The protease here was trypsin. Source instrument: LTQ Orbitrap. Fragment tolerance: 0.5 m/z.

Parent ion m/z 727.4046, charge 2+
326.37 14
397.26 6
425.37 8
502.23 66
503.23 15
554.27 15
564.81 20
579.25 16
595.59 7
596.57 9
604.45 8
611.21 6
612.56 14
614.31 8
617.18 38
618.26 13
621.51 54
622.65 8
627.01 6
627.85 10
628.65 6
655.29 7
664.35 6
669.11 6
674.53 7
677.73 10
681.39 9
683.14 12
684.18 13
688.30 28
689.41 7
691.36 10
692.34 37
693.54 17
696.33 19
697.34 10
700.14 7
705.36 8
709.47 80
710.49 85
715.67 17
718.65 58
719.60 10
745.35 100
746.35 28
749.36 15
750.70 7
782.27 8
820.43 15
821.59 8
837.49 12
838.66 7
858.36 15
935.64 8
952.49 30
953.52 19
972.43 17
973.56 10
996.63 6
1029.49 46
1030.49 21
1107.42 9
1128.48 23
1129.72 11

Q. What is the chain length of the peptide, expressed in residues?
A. Number of residues: 14.

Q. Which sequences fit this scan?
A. VIIVGNLGADPETR [0.99]

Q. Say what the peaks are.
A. y4+ at 502.23 | y5+ at 617.18 | y6+ at 688.30 | y7+ at 745.35 | y8+ at 858.36 | y9+ at 972.43 | y10+ at 1029.49 | y11+ at 1128.48 | y11++ at 564.81 | y12++ at 621.51 | b4+ at 425.37 | b7+ at 709.47 | b9+ at 837.49 | b10+ at 952.49 | b6-NH3+ at 579.25 | b7-H2O+ at 691.36 | b8-NH3+ at 749.36 | b9-NH3+ at 820.43 | a4+ at 397.26 | a7+ at 681.39 | precursor-H2O++ at 718.65 | y4+ iso1 at 503.23 | y5+ iso1 at 618.26 | y6+ iso1 at 689.41 | y7+ iso1 at 746.35 | b9-NH3+ iso1 at 821.59 | b9+ iso1 at 838.66 | b10+ iso1 at 953.52 | y9+ iso1 at 973.56 | y10+ iso1 at 1030.49